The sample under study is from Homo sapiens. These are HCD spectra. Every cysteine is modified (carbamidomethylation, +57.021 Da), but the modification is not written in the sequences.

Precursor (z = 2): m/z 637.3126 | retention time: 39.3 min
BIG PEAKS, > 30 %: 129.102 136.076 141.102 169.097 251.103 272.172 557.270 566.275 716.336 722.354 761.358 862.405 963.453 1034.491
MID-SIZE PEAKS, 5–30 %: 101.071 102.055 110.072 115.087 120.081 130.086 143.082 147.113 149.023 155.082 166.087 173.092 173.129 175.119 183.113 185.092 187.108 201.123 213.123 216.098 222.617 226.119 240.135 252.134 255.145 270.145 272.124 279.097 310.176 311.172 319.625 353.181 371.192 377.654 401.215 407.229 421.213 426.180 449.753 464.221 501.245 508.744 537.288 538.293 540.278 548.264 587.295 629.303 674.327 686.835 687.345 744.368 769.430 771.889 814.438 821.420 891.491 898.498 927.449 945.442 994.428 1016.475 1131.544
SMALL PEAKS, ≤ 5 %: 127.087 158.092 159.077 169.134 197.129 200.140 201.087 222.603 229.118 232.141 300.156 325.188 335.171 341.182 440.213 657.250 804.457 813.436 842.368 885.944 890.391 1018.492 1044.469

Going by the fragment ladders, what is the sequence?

The 2+ precursor at m/z 637.3126 corresponds to a neutral mass of 1272.611 Da.

y series, C-terminal end first, starting from the mass of water plus a proton (19.018):
y1 175.119: +156.101 = R
y2 272.172: +97.053 = P
y3 401.215: +129.043 = E
y4 587.295: +186.080 = W
y5 674.327: +87.032 = S
y6 761.358: +87.031 = S
y7 862.405: +101.047 = T
y8 963.453: +101.048 = T
y9 1034.491: +71.038 = A
y10 1131.544: +97.053 = P
Remaining mass between the last y ion and MH+: 142.07 = possibly A + A

b ions in order from the N-terminus, measured from a proton (1.007):
b2 143.082: +142.075 = possibly A + A
b3 240.135: +97.053 = P
b4 311.172: +71.037 = A

That gives [gap 142.075]PATTSSWEPR; these steps do not settle the rest.

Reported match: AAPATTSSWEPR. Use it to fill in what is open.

142.075: AA, 142.074 by calculation
The peptide's calculated mass is 1272.610 Da.

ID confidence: secure
Identified fragments: y1+ (175.119), y2+ (272.172), y3+ (401.215), y4+ (587.295), y5+ (674.327), y6+ (761.358), y7+ (862.405), y8+ (963.453), y9+ (1034.491), y10+ (1131.544), y10++ (566.275), b2+ (143.082), b3+ (240.135), b4+ (311.172), y1-NH3+ (158.092), y2-NH3+ (255.145), y8-H2O+ (945.442), y9-H2O+ (1016.475), y9-H2O++ (508.744), y10-H2O++ (557.270), a2+ (115.087), internal-AP-CO (141.102), internal-AT-H2O (155.082), internal-AP (169.097), internal-AT (173.092), internal-PAT-H2O (252.134), internal-PAT (270.145), internal-APAT (341.182), internal-PATT (371.192), imm. E (102.055)